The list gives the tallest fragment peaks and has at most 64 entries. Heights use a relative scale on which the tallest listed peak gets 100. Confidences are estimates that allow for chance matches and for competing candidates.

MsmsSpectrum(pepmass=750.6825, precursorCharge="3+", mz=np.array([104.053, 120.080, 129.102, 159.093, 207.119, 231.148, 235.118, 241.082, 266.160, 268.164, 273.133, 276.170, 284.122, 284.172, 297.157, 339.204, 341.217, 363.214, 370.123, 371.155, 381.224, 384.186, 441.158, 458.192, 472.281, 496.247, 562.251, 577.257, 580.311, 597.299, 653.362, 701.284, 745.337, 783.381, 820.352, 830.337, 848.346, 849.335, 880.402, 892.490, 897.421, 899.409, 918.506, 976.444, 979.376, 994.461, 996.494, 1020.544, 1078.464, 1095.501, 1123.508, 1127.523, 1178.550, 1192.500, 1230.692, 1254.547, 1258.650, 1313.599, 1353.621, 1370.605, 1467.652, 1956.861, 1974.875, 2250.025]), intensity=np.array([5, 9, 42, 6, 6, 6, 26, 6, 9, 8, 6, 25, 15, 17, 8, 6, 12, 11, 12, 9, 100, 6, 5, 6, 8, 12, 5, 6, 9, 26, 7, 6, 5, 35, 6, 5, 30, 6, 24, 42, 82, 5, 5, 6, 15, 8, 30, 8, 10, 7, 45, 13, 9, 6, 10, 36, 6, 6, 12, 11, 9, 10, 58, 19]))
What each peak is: 284.172: y2 +HK; 381.224: y3 +P; 496.247: y4 +D; 597.299: y5 +T; 783.381: y6 +W; 897.421: y7 +N; 996.494: y8 +V; 1127.523: y9 +M; 1313.599: y11 +GE; 1370.605: y12 +G; 1974.875: y18; 276.170: b2 +FK; 880.402: b8; 994.461: b10 +GG; 1123.508: b11 +E; 562.251: b11++; 1254.547: b12 +M; 1353.621: b13 +V; 1467.652: b14 +N; 129.102: y1-H2O; 266.160: y2-H2O; 363.214: y3-H2O; 1956.861: y18-H2O; 976.444: b10-H2O; 2250.025: p; 235.118: int(PH); 284.122: int(PGE); 371.155: int(PGES); 104.053: imm(M); 120.080: imm(F); 159.093: imm(W)
Possible peptides: {"FKPGESSFGGEMVNWTDPHK": "98%"}
PTMs: none
Chemical formula: C101H144N26O31S
Calculated mass: 2249.0212 Da
Error: +2.0 ppm
Explained intensity: 71%
Cleavages seen: 12 of 19
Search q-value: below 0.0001
Residues whose order the peaks leave open: F1-K2, P3-F8, H19-K20

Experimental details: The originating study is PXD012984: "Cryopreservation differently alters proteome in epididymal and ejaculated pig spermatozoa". Sample: Sus scrofa domesticus. The sample: material: spermatozoa. Digestion: trypsin. The mass spectrometer was TripleTOF 5600.